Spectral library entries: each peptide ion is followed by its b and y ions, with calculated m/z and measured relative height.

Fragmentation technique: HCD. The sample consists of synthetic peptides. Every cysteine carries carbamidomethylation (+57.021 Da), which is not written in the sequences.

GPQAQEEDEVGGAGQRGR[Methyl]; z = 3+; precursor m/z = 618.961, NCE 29
(155.08,0.13) = b2
(189.13,0.02) = y1
(283.14,0.14) = b3
(354.18,0.13) = b4
(386.71,0.07) = y8++
(436.25,0.09) = y9++
(482.24,0.06) = b5
(500.77,0.17) = y10++
(558.28,0.17) = y11++
(611.28,0.02) = b6
(622.80,0.26) = y12++
(687.32,0.61) = y13++
(751.35,0.69) = y14++
(786.87,1.00) = y15++
(833.87,0.03) = b17++
(850.90,0.35) = y16++

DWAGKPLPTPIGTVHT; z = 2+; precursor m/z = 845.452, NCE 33
(257.12,0.65) = y2
(302.11,1.00) = b2
(356.19,0.08) = y3
(373.15,0.43) = b3
(430.17,0.27) = b4
(457.24,0.05) = y4
(461.75,0.03) = y9++
(514.26,0.19) = y5
(532.28,0.01) = b10++
(558.27,0.04) = b5
(566.82,0.02) = y11++
(627.35,0.02) = y6
(630.87,0.04) = y12++
(655.32,0.06) = b6
(659.38,0.04) = y13++
(694.90,0.04) = y14++
(724.40,0.38) = y7
(768.40,0.09) = b7
(785.92,0.03) = b15++
(787.94,0.04) = y15++
(825.45,0.04) = y8
(922.50,0.40) = y9
(966.50,0.06) = b9
(1035.58,0.05) = y10
(1132.64,0.67) = y11
(1176.64,0.02) = b11
(1260.73,0.01) = y12
(1317.75,0.03) = y13

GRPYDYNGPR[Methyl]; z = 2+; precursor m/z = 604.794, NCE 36
(189.13,0.16) = y1
(214.13,0.47) = b2
(286.19,0.05) = y2
(343.21,0.10) = y3
(457.25,0.06) = y4
(462.20,0.02) = b8++
(474.25,0.03) = b4
(498.23,0.30) = y8++
(576.28,0.02) = y9++
(589.27,0.53) = b5
(620.32,0.61) = y5
(735.34,0.28) = y6
(752.34,0.06) = b6
(866.38,0.12) = b7
(898.41,0.24) = y7
(923.40,0.19) = b8
(995.46,1.00) = y8
(1020.45,0.08) = b9

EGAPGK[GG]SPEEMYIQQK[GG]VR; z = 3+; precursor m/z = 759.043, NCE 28
(175.12,0.19) = y1
(187.07,0.20) = b2
(258.11,0.13) = b3
(274.19,0.11) = y2
(386.72,0.05) = y5++
(443.27,0.08) = y6++
(516.33,0.19) = y3
(524.80,0.09) = y7++
(548.75,0.02) = b10++
(590.32,0.02) = y8++
(614.27,0.04) = b11++
(644.38,0.45) = y4
(654.32,0.08) = b6
(695.80,0.03) = b12++
(741.35,0.10) = b7
(767.89,0.08) = y11++
(772.44,1.00) = y5
(811.40,0.11) = y12++
(816.37,0.06) = b14++
(885.53,0.51) = y6
(960.98,0.06) = y14++
(967.45,0.03) = b9
(1001.47,0.04) = b16++
(1009.51,0.63) = y15++
(1048.59,0.31) = y7
(1096.49,0.04) = b10
(1179.63,0.10) = y8
(1227.53,0.09) = b11
(1308.67,0.03) = y9
(1390.59,0.05) = b12
(1534.77,0.07) = y11
(1621.80,0.03) = y12